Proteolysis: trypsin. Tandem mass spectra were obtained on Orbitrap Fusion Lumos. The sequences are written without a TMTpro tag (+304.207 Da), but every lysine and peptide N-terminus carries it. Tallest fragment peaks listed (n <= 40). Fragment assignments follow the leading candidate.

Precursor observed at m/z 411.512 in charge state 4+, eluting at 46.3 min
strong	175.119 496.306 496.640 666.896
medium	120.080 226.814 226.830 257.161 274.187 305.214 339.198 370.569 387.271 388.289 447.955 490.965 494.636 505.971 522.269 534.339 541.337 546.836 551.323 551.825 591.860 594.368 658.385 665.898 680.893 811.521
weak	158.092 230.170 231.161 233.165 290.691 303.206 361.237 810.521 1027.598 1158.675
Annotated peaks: 175.119: y1+ +R, 274.187: y2+ +V, 387.271: y3+ +I, 534.339: y4+ +F, 541.337: y6++ +DK, 591.860: y7++ +T, 231.161: b1++ +R, 339.198: b3++ +TD, 370.569: b4+++ +K, 158.092: y1-NH3+, 257.161: y2-NH3+, 546.836: b4-NH3++, 120.080: imm. F, 305.214: whole tag
Hits: {"RTDKFIVR": 0.99}
Modified residues: only the fixed ones
Molecular formula: C62[13C]14H129N17[15N]4O18
Calculated mass: 1642.0176 Da
Matched intensity: 28%
Bond coverage: 7 of 7
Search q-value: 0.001